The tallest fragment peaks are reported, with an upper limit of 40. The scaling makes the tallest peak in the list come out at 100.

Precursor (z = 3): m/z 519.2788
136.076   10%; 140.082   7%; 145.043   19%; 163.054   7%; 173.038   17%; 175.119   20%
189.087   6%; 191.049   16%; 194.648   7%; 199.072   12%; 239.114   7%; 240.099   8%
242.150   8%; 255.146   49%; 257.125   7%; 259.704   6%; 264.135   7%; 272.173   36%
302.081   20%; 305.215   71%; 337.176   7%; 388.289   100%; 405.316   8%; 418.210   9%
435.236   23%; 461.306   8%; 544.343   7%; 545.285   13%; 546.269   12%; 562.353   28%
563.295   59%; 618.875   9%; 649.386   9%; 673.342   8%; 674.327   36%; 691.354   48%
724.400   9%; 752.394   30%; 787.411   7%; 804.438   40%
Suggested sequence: CSEK[TMTpro]LQQYPR
Conf.: 0.99
Alternatives: none
Calculated monoisotopic mass: 1554.8149 Da | Precursor error: -0.2 ppm | Matched intensity: 74% | Backbone bonds with an ion: 8 of 9 | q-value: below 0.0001 | Protein: Isoform 3 of Dynamin-1 (Dnm1, P39053-3) | Position in protein: 442-451 | Species: Mus musculus | Observed mass: 1554.815 Da
Peak identities: 175.12 is y(1) | 272.17 is y(2) | 435.24 is y(3) | 563.30 is y(4) | 691.35 is y(5) | 804.44 is y(6) | 618.88 is y(7)^2 | 191.05 is b(2) | 752.39 is b(4) | 255.15 is y(2)-17 | 418.21 is y(3)-17 | 545.29 is y(4)-18 | 546.27 is y(4)-17 | 674.33 is y(5)-17 | 787.41 is y(6)-17 | 173.04 is b(2)-18 | 302.08 is b(3)-18 | 163.05 is a(2) | 724.40 is a(4) | 242.15 is internal LQ | 257.13 is internal QQ | 544.34 is internal EK[TMTpro]-18 | 562.35 is internal EK[TMTpro] | 649.39 is internal SEK[TMTpro] | 136.08 is Imm-Y | 305.22 is cleaved tag

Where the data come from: The sample material stems from Mus musculus. The digest was prepared with trypsin. MS used: Orbitrap Fusion.